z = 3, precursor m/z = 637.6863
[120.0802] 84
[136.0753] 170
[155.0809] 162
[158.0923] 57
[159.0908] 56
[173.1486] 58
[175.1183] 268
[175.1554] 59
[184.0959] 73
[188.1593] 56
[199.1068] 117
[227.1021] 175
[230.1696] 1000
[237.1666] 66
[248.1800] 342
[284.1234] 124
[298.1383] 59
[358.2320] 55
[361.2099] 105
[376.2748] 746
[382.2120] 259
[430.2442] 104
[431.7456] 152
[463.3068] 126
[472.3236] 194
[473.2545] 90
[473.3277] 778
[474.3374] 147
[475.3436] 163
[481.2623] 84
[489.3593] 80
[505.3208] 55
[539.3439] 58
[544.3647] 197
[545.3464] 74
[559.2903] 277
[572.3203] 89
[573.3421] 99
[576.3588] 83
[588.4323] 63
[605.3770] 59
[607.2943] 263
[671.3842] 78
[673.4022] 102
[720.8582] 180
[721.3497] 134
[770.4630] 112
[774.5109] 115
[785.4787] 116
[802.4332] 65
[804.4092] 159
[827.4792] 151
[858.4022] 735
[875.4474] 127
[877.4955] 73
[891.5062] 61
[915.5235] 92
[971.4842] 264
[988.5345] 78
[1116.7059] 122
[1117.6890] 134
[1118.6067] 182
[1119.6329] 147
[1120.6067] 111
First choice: [TMT6plex]-AEEPSDLIGPEAPK[TMT6plex]
Confidence: confident, 99%
Elemental formula: C79[13C]8H141N17[15N]2O28
Intensity explained: 44%
Backbone bonds with an ion: 10 of 13
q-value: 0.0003
Observed mass: 1910.037 Da
Order not shown by the fragments: A1-E2, P4-D6
Fragment annotation: whole tag = 230.1696, y2 = 473.3277, y1 = 376.2748, b6 = 858.4022, b3 = 559.2903, b7 = 971.4842, y3 = 544.3647, y6 = 827.4792, int GPE = 284.1234, y5 = 770.4630, b2 = 430.2442, y4 = 673.4022, y2^2+ = 237.1666, int PEA = 298.1383

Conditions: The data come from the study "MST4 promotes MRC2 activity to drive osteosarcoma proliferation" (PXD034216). Sample origin: Homo sapiens. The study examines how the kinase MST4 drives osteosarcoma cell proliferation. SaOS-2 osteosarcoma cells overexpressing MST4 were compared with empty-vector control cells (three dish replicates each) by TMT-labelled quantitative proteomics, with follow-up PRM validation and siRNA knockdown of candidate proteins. Sample details: strain: SaOS-2; material: osteosarcoma cells; tmt mix: MST4 overexpression and empty vector control, three replicates each. Proteolytic enzyme: trypsin. The instrument was Orbitrap Fusion, and the fragmentation method was HCD.